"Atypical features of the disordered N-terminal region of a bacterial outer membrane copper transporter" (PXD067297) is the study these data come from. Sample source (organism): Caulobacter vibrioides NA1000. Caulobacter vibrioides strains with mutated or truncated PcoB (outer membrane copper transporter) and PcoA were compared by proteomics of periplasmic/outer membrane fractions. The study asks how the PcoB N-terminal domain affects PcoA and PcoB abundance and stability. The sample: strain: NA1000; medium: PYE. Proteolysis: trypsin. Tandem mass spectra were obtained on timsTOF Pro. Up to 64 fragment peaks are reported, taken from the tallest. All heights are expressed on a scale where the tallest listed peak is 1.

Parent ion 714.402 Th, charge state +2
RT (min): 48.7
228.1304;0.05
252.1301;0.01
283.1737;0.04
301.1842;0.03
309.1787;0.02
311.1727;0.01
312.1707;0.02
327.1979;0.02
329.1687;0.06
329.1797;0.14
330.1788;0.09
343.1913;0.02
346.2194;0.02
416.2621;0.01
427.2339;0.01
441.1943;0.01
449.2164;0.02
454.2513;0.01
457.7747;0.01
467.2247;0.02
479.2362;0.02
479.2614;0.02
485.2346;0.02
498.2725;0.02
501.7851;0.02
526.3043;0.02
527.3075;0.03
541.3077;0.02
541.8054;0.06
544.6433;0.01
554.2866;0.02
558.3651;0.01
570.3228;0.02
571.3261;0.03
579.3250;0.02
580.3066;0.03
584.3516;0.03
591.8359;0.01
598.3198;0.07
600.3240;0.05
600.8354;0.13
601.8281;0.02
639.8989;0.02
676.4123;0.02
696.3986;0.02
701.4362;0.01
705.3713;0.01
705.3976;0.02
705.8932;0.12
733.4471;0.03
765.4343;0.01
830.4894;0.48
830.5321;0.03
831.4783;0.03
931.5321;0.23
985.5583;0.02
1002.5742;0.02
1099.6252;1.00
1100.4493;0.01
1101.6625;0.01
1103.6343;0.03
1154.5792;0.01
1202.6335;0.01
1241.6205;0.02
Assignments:
y4: 416.2621
y6 +FL: 676.4123
y7 +G: 733.4471
y8 +P: 830.4894
y9 +T: 931.5321
y10 +A: 1002.5742
y10^2: 501.7851
y11 +P: 1099.6252
y12^2 +T: 600.8354
b3 +GGL: 228.1304
b4 +T: 329.1797
b7 +PAT: 598.3198
y10-17: 985.5583
y11-18^2: 541.3077
y11-17^2: 541.8054
y12-18^2: 591.8359
b4-18: 311.1727
b6-18: 479.2614
b7-18: 580.3066
a4: 301.1842
a7: 570.3228
precursor-18^2: 705.3976
precursor-17^2: 705.8932
What it could be: {"GGLTPATPGFLAGLR": "firm, 99%"}
Modifications: none
Matched intensity: 73%
Bonds covered: 8 of 14
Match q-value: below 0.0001
Protein: Acetylornithine aminotransferase 1 (argD1, Q9AAL3)
Protein positions: 186-200
Organism: Caulobacter vibrioides
Neutral mass: 1426.789 Da
Termini: one end was not made by the enzyme